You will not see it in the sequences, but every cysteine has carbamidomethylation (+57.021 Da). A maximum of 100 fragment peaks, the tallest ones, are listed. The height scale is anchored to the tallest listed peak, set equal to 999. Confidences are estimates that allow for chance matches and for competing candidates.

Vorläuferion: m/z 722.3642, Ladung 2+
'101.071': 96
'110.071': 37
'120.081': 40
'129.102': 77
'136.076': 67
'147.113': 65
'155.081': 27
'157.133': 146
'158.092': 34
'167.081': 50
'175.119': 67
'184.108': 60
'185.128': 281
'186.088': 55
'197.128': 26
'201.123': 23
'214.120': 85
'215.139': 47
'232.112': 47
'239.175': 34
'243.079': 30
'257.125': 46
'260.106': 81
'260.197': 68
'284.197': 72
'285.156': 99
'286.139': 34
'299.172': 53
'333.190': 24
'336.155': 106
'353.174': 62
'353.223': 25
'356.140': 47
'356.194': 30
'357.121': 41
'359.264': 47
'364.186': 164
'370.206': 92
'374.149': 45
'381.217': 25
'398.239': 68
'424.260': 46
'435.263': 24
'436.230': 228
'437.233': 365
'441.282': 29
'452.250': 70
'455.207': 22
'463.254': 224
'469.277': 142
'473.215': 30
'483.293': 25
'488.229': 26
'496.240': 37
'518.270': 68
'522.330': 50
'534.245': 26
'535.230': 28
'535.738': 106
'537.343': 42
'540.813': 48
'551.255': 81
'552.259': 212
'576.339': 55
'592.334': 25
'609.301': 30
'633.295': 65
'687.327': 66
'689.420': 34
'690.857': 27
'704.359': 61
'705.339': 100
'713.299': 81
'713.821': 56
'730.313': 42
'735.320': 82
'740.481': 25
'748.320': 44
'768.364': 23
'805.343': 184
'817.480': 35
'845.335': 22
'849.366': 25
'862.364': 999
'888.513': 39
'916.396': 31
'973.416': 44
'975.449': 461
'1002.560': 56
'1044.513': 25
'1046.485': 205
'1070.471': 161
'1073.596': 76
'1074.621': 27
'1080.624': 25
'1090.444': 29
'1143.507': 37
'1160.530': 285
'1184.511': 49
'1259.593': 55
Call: ALVNALGGDDNAGTR
Reliability: firm, 99%
PTMs: none | Chemical formula: C58H98N20O23 | Calculated mass: 1442.7114 Da | Precursor error: +1.7 ppm | Intensity explained: 46% | Backbone bonds with an ion: 11 of 14 | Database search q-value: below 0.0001 | Precursor neutral mass: 1442.714 Da
Fragment assignments:
y1	175.119
y3	333.190
y5	518.270
y6	633.295
y7	748.320
y8	805.343
y9	862.364
y10	975.449
y10++	488.229
y11	1046.485
y12	1160.530
y13	1259.593
b2	185.128
b3	284.197
b4	398.239
b5	469.277
y1-NH3	158.092
y7-H2O	730.313
y9-NH3	845.335
y12-NH3	1143.507
b4-NH3	381.217
b5-NH3	452.250
a2	157.133
a5	441.282
int(NA)	186.088
int(VN)	214.120
int(VNA)	285.156
int(NAL)	299.172
int(NALG)	356.194
Probable co-eluting peptide: QMNPGWEQHPGY, 2+, precursor 722.31. Ions: b2 260.106, y3 336.155, b3 374.149, y4 473.215, y7 916.396, y8 973.416, y9 1070.471, y10 1184.511

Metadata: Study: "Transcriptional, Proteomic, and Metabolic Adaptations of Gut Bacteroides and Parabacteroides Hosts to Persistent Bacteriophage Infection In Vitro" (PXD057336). Protease for the digest: trypsin. The fragmentation method was HCD, and the measurements were made on Orbitrap Exploris 480.